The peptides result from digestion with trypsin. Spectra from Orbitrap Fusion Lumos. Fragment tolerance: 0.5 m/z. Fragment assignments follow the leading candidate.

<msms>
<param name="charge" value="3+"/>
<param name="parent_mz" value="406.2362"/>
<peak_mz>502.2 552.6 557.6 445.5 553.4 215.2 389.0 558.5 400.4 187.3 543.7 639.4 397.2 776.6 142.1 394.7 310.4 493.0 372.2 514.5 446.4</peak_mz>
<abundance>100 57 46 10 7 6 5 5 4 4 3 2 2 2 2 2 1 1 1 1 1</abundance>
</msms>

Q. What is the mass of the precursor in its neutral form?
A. M = (m/z − 1.00728) × 3 = 1215.687 Da.

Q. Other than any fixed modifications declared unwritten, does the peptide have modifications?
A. None to report.

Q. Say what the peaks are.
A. 639.4 is y5 | 389.0 is y6++ | 445.5 is y7++ | 502.2 is y8++ | 552.6 is y9++ | 215.2 is b2 | 187.3 is a2 | 400.4 is parent-H2O+++

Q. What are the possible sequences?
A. LTLLHELYSK (99%)

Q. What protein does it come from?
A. Uncharacterized protein (SELMODRAFT_271673, D8SKM4), residues 62 to 71; it is shared, with other genes numbering 1.